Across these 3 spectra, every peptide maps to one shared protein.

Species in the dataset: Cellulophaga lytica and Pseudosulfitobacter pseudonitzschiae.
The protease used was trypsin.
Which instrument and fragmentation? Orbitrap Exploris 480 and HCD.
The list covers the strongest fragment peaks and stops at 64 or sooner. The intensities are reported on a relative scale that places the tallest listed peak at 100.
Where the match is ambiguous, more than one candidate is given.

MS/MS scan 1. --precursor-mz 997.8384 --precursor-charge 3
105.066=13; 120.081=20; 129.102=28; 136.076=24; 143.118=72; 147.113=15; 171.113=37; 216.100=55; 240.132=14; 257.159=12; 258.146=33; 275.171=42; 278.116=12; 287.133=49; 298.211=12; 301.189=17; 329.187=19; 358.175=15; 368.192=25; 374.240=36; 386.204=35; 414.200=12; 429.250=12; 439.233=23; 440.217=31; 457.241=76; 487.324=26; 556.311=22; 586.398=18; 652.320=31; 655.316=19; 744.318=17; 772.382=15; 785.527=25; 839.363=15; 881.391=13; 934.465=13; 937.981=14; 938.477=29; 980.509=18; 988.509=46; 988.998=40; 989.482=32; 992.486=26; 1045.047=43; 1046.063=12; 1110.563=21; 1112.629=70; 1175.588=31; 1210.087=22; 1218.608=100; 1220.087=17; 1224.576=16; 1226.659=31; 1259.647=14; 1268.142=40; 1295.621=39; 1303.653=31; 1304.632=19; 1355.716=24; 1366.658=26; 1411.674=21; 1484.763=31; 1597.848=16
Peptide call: AVSQAVSEMLTNYLEENPDDAKVIVQK, 99%
Ion assignments: 129.10 [y1-H2O], 136.08 [imm Y], 143.12 [a2], 147.11 [y1], 171.11 [b2], 216.10 [internal SQ], 240.13 [b3-H2O], 257.16 [y2-H2O], 258.15 [b3], 275.17 [y2], 278.12 [internal NY], 287.13 [internal SQA], 368.19 [b4-H2O], 374.24 [y3], 386.20 [b4], 429.25 [a5], 439.23 [b5-H2O], 440.22 [b5-NH3], 457.24 [b5], 487.32 [y4], 556.31 [b6], 586.40 [y5], 772.38 [b8], 785.53 [y7], 937.98 [y16^2], 938.48 [y16^2 iso1], 988.51 [y17^2], 1045.05 [y18^2], 1110.56 [y19^2], 1112.63 [y10], 1210.09 [y21-NH3^2], 1218.61 [y21^2], 1226.66 [y11], 1268.14 [y22^2], 1303.65 [y23^2], 1355.72 [y12], 1484.76 [y13], 1597.85 [y14]

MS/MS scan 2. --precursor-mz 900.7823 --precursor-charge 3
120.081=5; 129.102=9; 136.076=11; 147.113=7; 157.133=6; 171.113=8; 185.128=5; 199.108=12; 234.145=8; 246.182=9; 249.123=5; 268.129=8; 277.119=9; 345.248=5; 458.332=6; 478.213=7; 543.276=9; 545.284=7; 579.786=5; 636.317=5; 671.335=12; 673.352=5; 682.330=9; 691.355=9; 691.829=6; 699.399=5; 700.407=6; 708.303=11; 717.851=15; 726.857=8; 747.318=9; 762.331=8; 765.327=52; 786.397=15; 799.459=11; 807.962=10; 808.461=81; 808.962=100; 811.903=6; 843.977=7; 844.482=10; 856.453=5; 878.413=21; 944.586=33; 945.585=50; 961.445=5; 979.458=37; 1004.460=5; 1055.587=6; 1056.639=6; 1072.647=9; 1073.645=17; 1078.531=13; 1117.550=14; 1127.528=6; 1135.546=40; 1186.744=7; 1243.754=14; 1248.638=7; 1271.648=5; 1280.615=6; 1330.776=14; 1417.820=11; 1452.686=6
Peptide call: FENEEIKNIYTALGVTIGTEEDSK, 99%
Ion assignments: 120.08 [imm F], 129.10 [y1-H2O], 136.08 [imm Y], 147.11 [y1], 234.15 [y2], 249.12 [a2], 277.12 [b2], 478.21 [y4], 682.33 [b11-H2O^2], 708.30 [y6], 717.85 [b12-H2O^2], 726.86 [b12^2], 747.32 [y7-H2O], 762.33 [b6], 765.33 [y7], 811.90 [b14^2], 878.41 [y8], 961.45 [y9-H2O], 979.46 [y9], 1004.46 [b8], 1078.53 [y10], 1117.55 [b9], 1135.55 [y11], 1248.64 [y12], 1280.62 [b10], 1452.69 [b12]

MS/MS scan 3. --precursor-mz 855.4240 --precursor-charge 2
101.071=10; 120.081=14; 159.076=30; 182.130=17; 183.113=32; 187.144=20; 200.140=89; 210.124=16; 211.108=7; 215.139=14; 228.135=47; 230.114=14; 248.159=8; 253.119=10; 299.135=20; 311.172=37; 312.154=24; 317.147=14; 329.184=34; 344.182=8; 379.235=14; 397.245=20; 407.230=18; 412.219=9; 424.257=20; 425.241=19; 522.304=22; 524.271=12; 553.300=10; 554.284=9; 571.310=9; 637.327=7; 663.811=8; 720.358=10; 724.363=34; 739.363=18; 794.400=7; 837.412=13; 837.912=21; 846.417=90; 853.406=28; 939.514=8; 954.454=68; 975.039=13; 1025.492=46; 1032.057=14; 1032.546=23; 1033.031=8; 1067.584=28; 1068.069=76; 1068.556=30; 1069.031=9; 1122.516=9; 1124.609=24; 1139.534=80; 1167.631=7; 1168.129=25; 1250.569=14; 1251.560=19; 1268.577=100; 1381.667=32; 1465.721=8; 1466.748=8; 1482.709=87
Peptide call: QVTIENATESDRIFS, 99%
Ion assignments: 101.07 [a1], 120.08 [imm F], 187.14 [internal TI-CO], 200.14 [a2], 210.12 [b2-H2O], 211.11 [b2-NH3], 215.14 [internal TI], 228.14 [b2], 253.12 [y2], 311.17 [b3-H2O], 312.15 [b3-NH3], 329.18 [b3], 344.18 [internal TIE], 424.26 [b4-H2O], 425.24 [b4-NH3], 522.30 [y4], 553.30 [b5-H2O], 554.28 [b5-NH3], 571.31 [b5], 637.33 [y5], 720.36 [b13-H2O^2], 724.36 [y6], 739.36 [b7-NH3], 846.42 [p-H2O^2], 853.41 [y7], 954.45 [y8], 1025.49 [y9], 1122.52 [y10-NH3], 1139.53 [y10], 1250.57 [y11-H2O], 1251.56 [y11-NH3], 1268.58 [y11], 1381.67 [y12], 1482.71 [y13]

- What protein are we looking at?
  DNA gyrase subunit B (gyrB, F0RGC0, Cellulophaga lytica).

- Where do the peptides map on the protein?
  AVSQAVSEMLTNYLEENPDDAKVIVQK (358-384), FENEEIKNIYTALGVTIGTEEDSK (472-495), QVTIENATESDRIFS (607-621).

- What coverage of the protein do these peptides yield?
  10% of the protein: 66 of 646 residues.